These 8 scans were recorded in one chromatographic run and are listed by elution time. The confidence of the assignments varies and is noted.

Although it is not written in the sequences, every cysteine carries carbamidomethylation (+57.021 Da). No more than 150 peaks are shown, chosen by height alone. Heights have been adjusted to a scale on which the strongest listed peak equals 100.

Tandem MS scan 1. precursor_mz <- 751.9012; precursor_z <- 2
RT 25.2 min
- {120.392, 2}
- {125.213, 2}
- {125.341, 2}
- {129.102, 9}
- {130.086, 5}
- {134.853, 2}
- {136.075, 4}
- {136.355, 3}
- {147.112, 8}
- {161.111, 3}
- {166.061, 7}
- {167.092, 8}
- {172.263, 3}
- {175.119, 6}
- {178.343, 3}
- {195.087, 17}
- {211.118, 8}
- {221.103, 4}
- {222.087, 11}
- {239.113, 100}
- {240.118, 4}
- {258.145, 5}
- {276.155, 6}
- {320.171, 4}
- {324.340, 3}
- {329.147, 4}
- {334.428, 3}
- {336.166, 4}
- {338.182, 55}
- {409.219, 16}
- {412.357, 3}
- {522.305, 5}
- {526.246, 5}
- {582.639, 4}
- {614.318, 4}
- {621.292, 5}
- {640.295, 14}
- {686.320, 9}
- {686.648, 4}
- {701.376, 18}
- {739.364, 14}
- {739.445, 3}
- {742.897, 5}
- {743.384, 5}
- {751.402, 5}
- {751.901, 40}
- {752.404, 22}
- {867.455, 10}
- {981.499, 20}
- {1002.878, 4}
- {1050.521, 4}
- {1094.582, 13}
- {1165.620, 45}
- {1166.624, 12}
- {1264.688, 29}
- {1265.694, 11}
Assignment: THVALNKVNSYEK
Conf.: very strong, 99%
Elemental formula: C66H107N19O21; Backbone bonds with an ion: 11 of 12
Labelled peaks:
239.113 b2+
338.182 b3+
1165.620 y10+
751.901 precursor++
1264.688 y11+
752.404 precursor++ iso1
981.499 y8+
701.376 y12++
409.219 b4+
640.295 y5+
739.364 y6+
1094.582 y9+
1166.624 y10+ iso1
1265.694 y11+ iso1
867.455 y7+
129.102 y1-H2O+
147.112 y1+
211.118 a2+
276.155 y2+
258.145 y2-H2O+
743.384 precursor-NH3++
522.305 b5+
742.897 precursor-H2O++
526.246 y4+
130.086 y1-NH3+
320.171 b3-H2O+
136.075 immonium Y
240.118 b2+ iso1
221.103 b2-H2O+

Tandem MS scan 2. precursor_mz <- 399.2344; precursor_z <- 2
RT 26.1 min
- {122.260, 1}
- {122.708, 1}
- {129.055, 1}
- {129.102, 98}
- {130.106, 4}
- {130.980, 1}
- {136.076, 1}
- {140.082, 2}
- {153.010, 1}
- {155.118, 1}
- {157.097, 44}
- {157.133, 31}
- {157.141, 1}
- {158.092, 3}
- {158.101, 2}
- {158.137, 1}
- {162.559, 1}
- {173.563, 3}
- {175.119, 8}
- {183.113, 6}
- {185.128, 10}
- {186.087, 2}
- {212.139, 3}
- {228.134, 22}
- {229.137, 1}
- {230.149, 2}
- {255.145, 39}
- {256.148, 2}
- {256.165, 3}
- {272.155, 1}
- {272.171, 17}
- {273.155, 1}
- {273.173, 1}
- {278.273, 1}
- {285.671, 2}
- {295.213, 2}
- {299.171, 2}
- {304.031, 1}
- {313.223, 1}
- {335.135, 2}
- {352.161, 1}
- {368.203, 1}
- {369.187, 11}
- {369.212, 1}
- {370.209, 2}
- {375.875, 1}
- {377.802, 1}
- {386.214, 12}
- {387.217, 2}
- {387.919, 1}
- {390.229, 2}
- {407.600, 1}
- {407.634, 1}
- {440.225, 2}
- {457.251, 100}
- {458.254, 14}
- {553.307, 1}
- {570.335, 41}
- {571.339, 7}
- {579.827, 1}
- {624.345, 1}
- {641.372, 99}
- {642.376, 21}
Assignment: GVAIANPR
Conf.: very strong, 99%
Elemental formula: C34H60N12O10; Backbone bonds with an ion: 6 of 7
Labelled peaks:
457.251 y4+
641.372 y6+
129.102 a2+
157.097 b2+
570.335 y5+
255.145 y2-NH3+
157.133 int. AI-CO
228.134 b3+
642.376 y6+ iso1
272.171 y2+
458.254 y4+ iso1
386.214 y3+
369.187 y3-NH3+
185.128 int. AI
175.119 y1+
571.339 y5+ iso1
130.106 a2+ iso1
256.165 int. AIA
158.092 y1-NH3+
256.148 y2-NH3+ iso1
390.229 precursor-H2O++
299.171 int. IAN
285.671 y5++
370.209 int. AIAN
186.087 int. AN
440.225 y4-NH3+
387.217 y3+ iso1
624.345 y6-NH3+
273.173 y2+ iso1
553.307 y5-NH3+
229.137 b3+ iso1
368.203 y3-H2O+

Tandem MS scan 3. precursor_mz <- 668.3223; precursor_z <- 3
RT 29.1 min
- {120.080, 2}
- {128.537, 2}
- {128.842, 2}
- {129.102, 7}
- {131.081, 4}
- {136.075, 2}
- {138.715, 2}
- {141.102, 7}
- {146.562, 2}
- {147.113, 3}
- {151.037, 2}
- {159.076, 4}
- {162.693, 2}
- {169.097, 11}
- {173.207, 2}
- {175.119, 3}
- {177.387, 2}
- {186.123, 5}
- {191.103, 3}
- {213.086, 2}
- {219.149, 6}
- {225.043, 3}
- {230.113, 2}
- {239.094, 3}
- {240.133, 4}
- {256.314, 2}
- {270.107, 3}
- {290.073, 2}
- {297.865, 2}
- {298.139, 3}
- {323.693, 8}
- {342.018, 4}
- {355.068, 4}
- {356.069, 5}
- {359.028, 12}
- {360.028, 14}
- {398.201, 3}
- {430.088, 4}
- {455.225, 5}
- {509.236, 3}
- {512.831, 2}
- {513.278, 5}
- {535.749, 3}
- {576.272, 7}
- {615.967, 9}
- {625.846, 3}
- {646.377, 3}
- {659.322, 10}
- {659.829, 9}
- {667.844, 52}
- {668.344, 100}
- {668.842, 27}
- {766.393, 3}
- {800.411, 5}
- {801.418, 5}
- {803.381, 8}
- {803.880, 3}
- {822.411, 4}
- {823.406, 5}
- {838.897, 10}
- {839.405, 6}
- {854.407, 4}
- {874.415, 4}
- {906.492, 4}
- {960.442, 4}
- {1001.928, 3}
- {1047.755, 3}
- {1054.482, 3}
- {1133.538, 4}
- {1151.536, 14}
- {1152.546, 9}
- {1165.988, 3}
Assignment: SAPAAGPDGKAPEYEWQTK
Conf.: moderate, 80%
Competing matches: SAPAAGPDGKPAEYEWQTK [very weak, 10%]
Two adjacent residues could be the other way round.
Labelled peaks (top candidate):
1151.536 y9+
838.897 y15++
1152.546 y9+ iso1
803.381 y14++
576.272 y9++
129.102 y1-H2O+
839.405 y15++ iso1
455.225 b6+
240.133 int. APA
131.081 a2+
854.407 y6+
159.076 b2+
874.415 y16++
298.139 int. APE
147.113 y1+
803.880 y14++ iso1
270.107 int. GPD
509.236 int. PAAGPD
398.201 b5+
136.075 immonium Y

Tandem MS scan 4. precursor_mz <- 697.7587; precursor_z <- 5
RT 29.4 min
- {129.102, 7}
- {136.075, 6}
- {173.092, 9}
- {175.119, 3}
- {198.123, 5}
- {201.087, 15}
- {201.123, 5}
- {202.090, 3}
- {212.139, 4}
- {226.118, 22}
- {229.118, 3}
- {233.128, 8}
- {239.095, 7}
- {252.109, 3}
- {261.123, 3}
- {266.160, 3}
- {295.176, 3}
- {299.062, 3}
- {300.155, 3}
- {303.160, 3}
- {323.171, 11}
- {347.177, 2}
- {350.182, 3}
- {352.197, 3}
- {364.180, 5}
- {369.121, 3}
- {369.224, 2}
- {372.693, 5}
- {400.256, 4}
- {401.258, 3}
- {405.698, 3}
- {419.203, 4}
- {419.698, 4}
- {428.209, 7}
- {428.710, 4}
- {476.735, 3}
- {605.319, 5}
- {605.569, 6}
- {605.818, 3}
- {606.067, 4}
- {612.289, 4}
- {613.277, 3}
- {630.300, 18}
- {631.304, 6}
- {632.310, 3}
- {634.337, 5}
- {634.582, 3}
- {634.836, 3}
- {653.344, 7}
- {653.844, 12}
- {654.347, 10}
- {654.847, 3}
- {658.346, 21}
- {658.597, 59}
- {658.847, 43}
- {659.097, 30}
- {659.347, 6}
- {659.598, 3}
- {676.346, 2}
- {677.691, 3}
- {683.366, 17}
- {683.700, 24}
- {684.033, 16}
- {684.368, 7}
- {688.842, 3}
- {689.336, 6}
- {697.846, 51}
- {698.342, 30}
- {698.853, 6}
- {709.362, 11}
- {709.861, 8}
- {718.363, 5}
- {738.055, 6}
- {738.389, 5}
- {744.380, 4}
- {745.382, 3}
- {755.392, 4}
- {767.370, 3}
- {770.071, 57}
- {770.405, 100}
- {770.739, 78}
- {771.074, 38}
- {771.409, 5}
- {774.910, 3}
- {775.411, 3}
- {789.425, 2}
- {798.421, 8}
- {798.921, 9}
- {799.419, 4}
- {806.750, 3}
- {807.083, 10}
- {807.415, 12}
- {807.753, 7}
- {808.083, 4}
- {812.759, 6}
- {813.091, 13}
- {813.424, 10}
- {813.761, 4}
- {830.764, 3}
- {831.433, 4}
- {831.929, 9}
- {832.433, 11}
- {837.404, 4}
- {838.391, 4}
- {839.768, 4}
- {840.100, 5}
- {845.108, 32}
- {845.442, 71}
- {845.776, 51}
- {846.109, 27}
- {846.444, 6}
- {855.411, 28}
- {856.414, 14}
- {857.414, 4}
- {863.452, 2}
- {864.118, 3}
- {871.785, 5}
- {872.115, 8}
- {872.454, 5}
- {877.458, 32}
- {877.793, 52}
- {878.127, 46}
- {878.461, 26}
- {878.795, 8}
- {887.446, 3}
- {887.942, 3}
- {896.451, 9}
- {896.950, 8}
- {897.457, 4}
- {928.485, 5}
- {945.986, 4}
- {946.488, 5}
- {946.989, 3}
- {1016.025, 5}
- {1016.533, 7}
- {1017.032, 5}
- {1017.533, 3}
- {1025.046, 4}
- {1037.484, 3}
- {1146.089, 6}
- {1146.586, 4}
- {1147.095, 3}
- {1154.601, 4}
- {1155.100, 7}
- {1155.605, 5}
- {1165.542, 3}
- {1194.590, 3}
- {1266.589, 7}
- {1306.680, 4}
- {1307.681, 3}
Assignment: KHNSYPQPPQPYPAQRPPGPRYPPYTTPPR
Conf.: strong, 90%
Elemental formula: C161H234N46O42; Backbone bonds with an ion: 13 of 29
Labelled peaks:
770.405 y20+++ iso1
770.739 y20+++ iso2
845.442 y22+++ iso1
770.071 y20+++
877.793 y23+++ iso1
845.776 y22+++ iso2
878.127 y23+++ iso2
771.074 y20+++ iso3
845.108 y22+++
877.458 y23+++
855.411 b7+
846.109 y22+++ iso3
878.461 y23+++ iso3
683.700 y18+++ iso1
630.300 b5+
683.366 y18+++
684.033 y18+++ iso2
856.414 b7+ iso1
813.091 y21+++ iso1
323.171 int. PQP
813.424 y21+++ iso2
798.921 y14++ iso1
798.421 y14++
1155.100 y20++ iso1
684.368 y18+++ iso3
1016.533 y18-NH3++ iso1
428.209 b7++
1146.089 y20-NH3++
631.304 b5+ iso1
136.075 immonium Y
812.759 y21+++
1155.605 y20++ iso2
1017.032 y18-NH3++ iso2
928.485 y8+
1016.025 y18-NH3++
364.180 b6++
857.414 b7+ iso2
612.289 b5-H2O+
428.710 b7++ iso1
838.391 b7-NH3+
837.404 b7-H2O+
1146.586 y20-NH3++ iso1
813.761 y21+++ iso3
419.203 b7-H2O++
419.698 b7-NH3++
1306.680 y23-H2O++
799.419 y14++ iso2
1154.601 y20++
831.433 y7+
1017.533 y18-NH3++ iso3
300.155 int. TTP
613.277 b5-NH3+
632.310 b5+ iso2
476.735 b8++
1147.095 y20-NH3++ iso2
175.119 y1+
266.160 b2+
352.197 y3-NH3+
369.224 y3+

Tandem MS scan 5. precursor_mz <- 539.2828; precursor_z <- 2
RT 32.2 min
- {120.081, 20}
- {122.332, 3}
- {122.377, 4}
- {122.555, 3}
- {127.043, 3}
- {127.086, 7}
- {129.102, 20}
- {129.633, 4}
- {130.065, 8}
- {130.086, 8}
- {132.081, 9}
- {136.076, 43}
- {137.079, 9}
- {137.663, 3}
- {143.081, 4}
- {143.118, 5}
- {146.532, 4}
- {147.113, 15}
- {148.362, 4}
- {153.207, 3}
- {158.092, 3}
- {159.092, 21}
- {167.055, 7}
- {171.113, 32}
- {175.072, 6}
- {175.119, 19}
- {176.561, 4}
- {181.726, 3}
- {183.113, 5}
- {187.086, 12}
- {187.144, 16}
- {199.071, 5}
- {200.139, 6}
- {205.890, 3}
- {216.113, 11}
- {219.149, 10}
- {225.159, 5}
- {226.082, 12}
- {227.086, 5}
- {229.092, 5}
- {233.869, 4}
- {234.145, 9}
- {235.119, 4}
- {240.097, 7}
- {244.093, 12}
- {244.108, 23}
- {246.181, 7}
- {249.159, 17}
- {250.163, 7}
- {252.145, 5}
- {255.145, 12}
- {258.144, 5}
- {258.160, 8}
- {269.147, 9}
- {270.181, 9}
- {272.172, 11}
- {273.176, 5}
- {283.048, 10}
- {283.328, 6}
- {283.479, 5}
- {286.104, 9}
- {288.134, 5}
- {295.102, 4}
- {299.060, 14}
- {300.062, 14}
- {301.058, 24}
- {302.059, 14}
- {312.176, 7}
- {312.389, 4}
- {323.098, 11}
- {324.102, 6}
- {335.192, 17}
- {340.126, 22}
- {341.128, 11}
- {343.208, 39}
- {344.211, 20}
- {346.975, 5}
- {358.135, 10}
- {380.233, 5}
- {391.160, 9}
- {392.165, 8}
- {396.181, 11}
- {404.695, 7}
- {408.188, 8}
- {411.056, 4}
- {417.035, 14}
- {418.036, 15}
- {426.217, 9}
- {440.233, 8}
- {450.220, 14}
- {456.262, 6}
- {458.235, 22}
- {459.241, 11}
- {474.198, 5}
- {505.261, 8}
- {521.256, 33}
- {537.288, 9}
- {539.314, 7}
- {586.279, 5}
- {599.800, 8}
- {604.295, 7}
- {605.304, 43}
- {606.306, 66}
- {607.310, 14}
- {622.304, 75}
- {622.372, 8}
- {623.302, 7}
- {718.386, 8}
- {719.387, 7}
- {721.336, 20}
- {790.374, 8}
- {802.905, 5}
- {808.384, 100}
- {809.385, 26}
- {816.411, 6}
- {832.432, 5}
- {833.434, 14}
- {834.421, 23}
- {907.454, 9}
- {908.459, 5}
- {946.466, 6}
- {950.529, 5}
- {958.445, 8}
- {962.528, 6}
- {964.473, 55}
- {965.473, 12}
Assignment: IGVWTADTSK
Conf.: very strong, 99%
Elemental formula: C48H76N12O16; Backbone bonds with an ion: 9 of 9
Labelled peaks:
808.384 y7+
622.304 y6+
964.473 y9+
521.256 y5+
171.113 b2+
809.385 y7+ iso1
159.092 immonium W
129.102 y1-H2O+
335.192 y3+
147.113 y1+
450.220 y4+
965.473 y9+ iso1
396.181 y7-NH3++
907.454 y8+
234.145 y2+
270.181 b3+
130.086 y1-NH3+
790.374 y7-H2O+
623.302 y6+ iso1
404.695 y7++
604.295 y6-H2O+
946.466 y9-H2O+
456.262 b4+
908.459 y8+ iso1
474.198 int. WTAD
143.118 a2+

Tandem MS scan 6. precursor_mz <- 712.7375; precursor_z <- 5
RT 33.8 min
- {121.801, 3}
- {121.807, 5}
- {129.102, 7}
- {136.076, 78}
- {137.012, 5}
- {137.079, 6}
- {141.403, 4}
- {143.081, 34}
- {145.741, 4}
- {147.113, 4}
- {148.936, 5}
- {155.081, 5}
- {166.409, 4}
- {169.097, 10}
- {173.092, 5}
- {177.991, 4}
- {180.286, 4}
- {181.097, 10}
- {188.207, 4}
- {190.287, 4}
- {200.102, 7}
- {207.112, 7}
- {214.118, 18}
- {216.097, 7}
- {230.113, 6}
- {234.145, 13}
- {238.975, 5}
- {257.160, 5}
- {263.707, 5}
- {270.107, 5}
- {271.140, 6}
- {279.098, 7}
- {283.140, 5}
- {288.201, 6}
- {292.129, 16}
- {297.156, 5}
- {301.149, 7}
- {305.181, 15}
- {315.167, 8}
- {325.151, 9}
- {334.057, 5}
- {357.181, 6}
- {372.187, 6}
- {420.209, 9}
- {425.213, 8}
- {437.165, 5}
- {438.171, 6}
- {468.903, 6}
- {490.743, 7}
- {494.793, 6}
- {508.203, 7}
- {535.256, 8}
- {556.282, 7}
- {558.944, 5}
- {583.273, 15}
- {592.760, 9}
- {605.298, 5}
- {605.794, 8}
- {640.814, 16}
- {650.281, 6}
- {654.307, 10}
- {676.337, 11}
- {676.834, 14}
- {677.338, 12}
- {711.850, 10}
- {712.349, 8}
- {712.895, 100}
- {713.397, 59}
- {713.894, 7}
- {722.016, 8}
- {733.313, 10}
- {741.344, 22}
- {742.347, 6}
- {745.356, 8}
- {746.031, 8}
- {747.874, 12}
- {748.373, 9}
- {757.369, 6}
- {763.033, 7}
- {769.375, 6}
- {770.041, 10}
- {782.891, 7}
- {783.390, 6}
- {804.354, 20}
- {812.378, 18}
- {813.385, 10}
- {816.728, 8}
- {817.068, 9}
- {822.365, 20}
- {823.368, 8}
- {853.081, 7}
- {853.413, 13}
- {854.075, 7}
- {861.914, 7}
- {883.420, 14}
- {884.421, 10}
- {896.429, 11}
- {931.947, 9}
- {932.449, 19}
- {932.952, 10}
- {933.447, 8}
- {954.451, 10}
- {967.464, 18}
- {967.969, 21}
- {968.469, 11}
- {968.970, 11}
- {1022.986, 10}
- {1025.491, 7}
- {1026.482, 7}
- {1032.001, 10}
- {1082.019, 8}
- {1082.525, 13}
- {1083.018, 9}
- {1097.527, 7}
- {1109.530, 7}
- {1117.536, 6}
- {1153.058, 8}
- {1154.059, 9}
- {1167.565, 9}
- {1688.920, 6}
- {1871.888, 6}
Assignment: AAATGYDTAYQAAAATQAAAHAHAHAAAAAASAYDASK
Conf.: very strong, 99%
Elemental formula: C152H227N47O53; Backbone bonds with an ion: 25 of 37
Labelled peaks:
136.076 immonium Y
143.081 b2+
741.344 y7+
967.969 y21++ iso1
804.354 b9-H2O+
822.365 b9+
932.449 y20++ iso1
812.378 y8+
967.464 y21++
214.118 b3+
292.129 int. YQ
583.273 y5+
305.181 y3+
883.420 y9+
1082.525 y23++ iso1
234.145 y2+
896.429 y19++
968.970 y21++ iso3
968.469 y21++ iso2
884.421 y9+ iso1
1022.986 y22-NH3++
733.313 b8-H2O+
954.451 y10+
932.952 y20++ iso2
813.385 y8+ iso1
654.307 y6+
1167.565 y13+
931.947 y20++
1083.018 y23++ iso2
420.209 y4+
1153.058 y25++
933.447 y20++ iso3
535.256 b6+
1082.019 y23++
823.368 b9+ iso1
745.356 y24+++
315.167 b4+
1025.491 y11+
129.102 y1-H2O+
200.102 int. QA
279.098 int. YD
301.149 int. ATQ
137.079 immonium Y iso1
230.113 int. TQ
650.281 b7+
1117.536 y24++
271.140 int. QAA
742.347 y7+ iso1
372.187 b5+
437.165 int. TGYD
155.081 int. AT-H2O
283.140 int. ATQ-H2O
297.156 b4-H2O+
173.092 int. AT
147.113 y1+

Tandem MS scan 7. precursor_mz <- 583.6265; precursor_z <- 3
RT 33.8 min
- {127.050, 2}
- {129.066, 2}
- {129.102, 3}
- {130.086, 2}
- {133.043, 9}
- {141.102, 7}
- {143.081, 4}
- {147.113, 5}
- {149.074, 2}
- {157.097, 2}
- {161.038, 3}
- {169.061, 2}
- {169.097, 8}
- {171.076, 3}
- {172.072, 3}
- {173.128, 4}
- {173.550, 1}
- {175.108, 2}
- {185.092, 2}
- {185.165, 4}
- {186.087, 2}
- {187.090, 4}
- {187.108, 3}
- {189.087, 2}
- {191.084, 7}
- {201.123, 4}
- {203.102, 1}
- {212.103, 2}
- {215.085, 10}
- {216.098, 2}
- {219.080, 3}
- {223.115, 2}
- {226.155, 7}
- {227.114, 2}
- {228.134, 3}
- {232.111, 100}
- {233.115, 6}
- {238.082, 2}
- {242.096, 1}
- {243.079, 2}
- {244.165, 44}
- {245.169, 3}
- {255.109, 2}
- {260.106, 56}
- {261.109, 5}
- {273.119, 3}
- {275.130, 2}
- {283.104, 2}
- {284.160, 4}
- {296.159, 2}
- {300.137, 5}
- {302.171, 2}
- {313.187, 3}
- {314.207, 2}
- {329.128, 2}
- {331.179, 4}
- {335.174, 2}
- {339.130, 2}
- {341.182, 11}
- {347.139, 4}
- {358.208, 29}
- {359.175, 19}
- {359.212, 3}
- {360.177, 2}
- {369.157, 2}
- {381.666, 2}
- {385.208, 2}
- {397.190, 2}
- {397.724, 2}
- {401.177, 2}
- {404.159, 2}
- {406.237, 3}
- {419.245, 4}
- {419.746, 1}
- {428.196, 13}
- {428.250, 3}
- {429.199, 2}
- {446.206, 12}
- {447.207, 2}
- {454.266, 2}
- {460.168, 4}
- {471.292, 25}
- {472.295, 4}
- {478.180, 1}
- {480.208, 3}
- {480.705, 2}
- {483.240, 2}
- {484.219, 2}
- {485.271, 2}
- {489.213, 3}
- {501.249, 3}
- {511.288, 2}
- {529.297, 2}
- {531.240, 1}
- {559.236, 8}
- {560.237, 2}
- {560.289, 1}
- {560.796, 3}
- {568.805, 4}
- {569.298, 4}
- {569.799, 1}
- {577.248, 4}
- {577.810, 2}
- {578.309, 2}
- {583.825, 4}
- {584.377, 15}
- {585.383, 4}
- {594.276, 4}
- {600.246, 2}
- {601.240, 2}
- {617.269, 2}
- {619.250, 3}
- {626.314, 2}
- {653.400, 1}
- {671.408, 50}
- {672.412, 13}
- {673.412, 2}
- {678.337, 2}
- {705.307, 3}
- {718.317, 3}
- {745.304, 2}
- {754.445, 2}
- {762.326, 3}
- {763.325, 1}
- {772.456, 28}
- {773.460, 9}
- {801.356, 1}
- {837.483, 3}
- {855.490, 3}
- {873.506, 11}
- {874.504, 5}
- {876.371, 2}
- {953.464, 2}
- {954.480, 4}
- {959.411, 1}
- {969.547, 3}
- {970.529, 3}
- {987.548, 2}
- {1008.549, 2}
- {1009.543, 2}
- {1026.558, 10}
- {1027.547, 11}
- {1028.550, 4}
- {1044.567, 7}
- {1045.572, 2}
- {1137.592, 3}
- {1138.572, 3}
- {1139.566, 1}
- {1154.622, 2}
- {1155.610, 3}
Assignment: CVVSMQGNTTSIINPK
Conf.: very strong, 99%
Elemental formula: C72H125N21O25S2; Backbone bonds with an ion: 13 of 15
Labelled peaks:
232.111 a2+
260.106 b2+
671.408 y6+
244.165 y2+
358.208 y3+
772.456 y7+
471.292 y4+
359.175 b3+
672.412 y6+ iso1
428.196 b4-H2O+
446.206 b4+
1027.547 y10-NH3+
873.506 y8+
341.182 y3-NH3+
1026.558 y10-H2O+
773.460 y7+ iso1
133.043 a1+
559.236 b5-H2O+
169.097 int. VS-H2O
191.084 int. SM-CO
1044.567 y10+
226.155 y2-H2O+
233.115 a2+ iso1
261.109 b2+ iso1
874.504 y8+ iso1
147.113 y1+
577.248 b5+
1028.550 y10-NH3+ iso1
472.295 y4+ iso1
347.139 int. SMQ
331.179 a3+
201.123 int. SI
173.128 int. SI-CO
284.160 int. TSI-H2O
129.102 y1-H2O+
219.080 int. SM
762.326 b7+
187.108 int. VS
245.169 y2+ iso1
359.212 y3+ iso1
705.307 b6+
171.076 int. TS-H2O
228.134 int. IN
970.529 y9-NH3+
428.250 y8-H2O++
172.072 int. GN
273.119 int. GNT
855.490 y8-H2O+
1155.610 y11-NH3+
454.266 y4-NH3+
987.548 y9+
185.092 int. TT-H2O
577.810 y11-H2O++
578.309 y11-H2O++ iso1
130.086 y1-NH3+
360.177 b3+ iso1
560.237 b5-H2O+ iso1
1045.572 y10+ iso1
189.087 int. TS
216.098 int. NT
404.159 int. SMQG
754.445 y7-H2O+
314.207 int. SII
745.304 b7-NH3+
485.271 y9-H2O++
401.177 int. QGNT
447.207 b4+ iso1
175.108 int. TT-CO
876.371 b8+
255.109 int. GNT-H2O
1154.622 y11-H2O+
329.128 int. SMQ-H2O
186.087 int. QG
429.199 b4-H2O+ iso1
673.412 y6+ iso2
212.103 int. NP
302.171 int. TSI
203.102 int. TT
763.325 b7+ iso1
242.096 b2-H2O+
959.411 b9-H2O+
653.400 y6-H2O+

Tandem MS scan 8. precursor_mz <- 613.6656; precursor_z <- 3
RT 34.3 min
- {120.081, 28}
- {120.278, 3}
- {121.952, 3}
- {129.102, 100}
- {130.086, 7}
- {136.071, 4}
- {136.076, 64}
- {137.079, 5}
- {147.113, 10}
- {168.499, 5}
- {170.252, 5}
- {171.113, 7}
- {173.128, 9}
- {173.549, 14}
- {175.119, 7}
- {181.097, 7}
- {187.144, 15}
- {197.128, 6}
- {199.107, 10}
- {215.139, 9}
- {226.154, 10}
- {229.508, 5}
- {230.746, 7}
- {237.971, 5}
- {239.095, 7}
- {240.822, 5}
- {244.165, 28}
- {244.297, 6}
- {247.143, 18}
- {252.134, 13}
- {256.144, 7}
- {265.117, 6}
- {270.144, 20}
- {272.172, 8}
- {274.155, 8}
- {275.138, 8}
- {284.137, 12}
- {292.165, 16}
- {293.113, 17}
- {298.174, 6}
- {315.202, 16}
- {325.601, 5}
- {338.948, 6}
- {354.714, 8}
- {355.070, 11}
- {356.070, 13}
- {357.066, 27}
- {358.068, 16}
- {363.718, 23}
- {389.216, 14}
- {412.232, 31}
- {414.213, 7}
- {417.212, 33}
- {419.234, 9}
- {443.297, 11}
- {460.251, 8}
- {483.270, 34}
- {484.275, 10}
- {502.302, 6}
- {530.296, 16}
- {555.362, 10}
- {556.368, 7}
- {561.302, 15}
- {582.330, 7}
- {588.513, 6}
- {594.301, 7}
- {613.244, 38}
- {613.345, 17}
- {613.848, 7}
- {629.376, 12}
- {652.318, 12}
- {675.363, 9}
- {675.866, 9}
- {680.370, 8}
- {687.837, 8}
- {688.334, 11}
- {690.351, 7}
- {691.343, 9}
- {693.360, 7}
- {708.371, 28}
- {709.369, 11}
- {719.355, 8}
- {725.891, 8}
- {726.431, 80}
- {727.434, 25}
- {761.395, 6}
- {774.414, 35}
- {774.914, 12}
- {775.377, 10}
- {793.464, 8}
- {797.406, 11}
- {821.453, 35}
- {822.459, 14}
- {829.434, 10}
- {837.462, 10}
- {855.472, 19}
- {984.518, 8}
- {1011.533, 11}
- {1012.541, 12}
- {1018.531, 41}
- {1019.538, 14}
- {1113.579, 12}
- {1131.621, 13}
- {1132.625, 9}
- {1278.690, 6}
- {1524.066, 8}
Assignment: KYPTAFIYEPWKAPK
Conf.: very strong, 99%
Elemental formula: C92H131N19O21; Backbone bonds with an ion: 13 of 14
Labelled peaks:
129.102 y1-H2O+
726.431 y6+
136.076 immonium Y
1018.531 y8+
821.453 b7+
774.414 y13++
483.270 int. PWKA
417.212 int. PTAF
412.232 int. PWK
708.371 b6+
120.081 immonium F
244.165 y2+
727.434 y6+ iso1
363.718 y6++
270.144 int. PTA
855.472 y7+
293.113 int. YE
315.202 y3+
292.165 b2+
530.296 int. PTAFI
561.302 b5+
822.459 b7+ iso1
1019.538 y8+ iso1
389.216 b3+
1131.621 y9+
252.134 int. PTA-H2O
284.137 int. PW
774.914 y13++ iso1
629.376 y5+
709.369 b6+ iso1
443.297 y4+
147.113 y1+
199.107 int. PT
226.154 y2-H2O+
837.462 y7-H2O+
484.275 int. PWKA iso1
675.866 y11++ iso1
1132.625 y9+ iso1
675.363 y11++
691.343 b6-NH3+
419.234 y7-H2O++
793.464 a7+
725.891 y12++
275.138 b2-NH3+
274.155 b2-H2O+
984.518 b8+
256.144 int. PW-CO
693.360 int. PTAFIY
130.086 y1-NH3+
171.113 int. PT-CO
181.097 int. PT-H2O
1278.690 y10+
298.174 y3-NH3+
265.117 int. YE-CO
137.079 immonium Y iso1

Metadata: Enzyme: trypsin. Data were collected on Orbitrap Fusion.